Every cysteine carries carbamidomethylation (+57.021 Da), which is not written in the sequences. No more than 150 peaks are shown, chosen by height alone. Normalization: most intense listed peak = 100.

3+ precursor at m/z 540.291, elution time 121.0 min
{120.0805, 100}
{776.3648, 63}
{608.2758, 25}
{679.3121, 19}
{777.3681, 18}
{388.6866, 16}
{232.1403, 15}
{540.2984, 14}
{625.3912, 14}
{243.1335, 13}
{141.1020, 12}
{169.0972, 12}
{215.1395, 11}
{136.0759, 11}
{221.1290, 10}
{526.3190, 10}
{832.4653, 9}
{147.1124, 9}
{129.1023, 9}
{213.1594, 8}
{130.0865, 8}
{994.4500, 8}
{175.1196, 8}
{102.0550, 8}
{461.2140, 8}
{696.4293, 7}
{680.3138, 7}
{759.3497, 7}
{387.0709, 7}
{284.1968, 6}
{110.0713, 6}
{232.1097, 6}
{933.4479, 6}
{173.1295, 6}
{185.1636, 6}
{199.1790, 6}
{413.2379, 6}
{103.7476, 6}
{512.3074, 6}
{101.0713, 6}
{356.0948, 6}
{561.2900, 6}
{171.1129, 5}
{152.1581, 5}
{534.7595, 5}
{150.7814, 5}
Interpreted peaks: 175.1196 [y1 +R], 232.1403 [y2 +G], 461.2140 [y4 +ND], 608.2758 [y5 +F], 679.3121 [y6 +A], 776.3648 [y7 +P], 388.6866 [y7^2], 243.1335 [b2 +LE], 526.3190 [b5 +IVA], 625.3912 [b6 +V], 696.4293 [b7 +A], 759.3497 [y7-17], 215.1395 [a2], 141.1020 [int. PA-28], 169.0972 [int. PA], 171.1129 [int. VA], 185.1636 [int. IV-28], 213.1594 [int. IV], 284.1968 [int. IVA], 413.2379 [int. EIVA], 102.0550 [imm(E)], 120.0805 [imm(F)], 680.3138 [y6 M+1], 777.3681 [y7 M+1]
Possible sequences:
- LEIVAVAFPAFNDGR	very strong
Molecular formula: C75H115N19O21
Share of listed intensity explained: 72%
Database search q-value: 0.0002
Neutral mass: 1617.851 Da
Order not fixed by the main ion series: L1-E2, I3-A5, N12-D13

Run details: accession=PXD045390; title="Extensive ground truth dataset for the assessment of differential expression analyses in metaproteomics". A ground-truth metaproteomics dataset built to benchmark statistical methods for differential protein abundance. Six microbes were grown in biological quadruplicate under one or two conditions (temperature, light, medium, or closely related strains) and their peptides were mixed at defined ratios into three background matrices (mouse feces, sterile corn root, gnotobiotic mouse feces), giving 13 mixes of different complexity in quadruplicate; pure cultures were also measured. Proteolysis: trypsin. The fragmentation method was HCD, and the measurements were made on Orbitrap Exploris 480.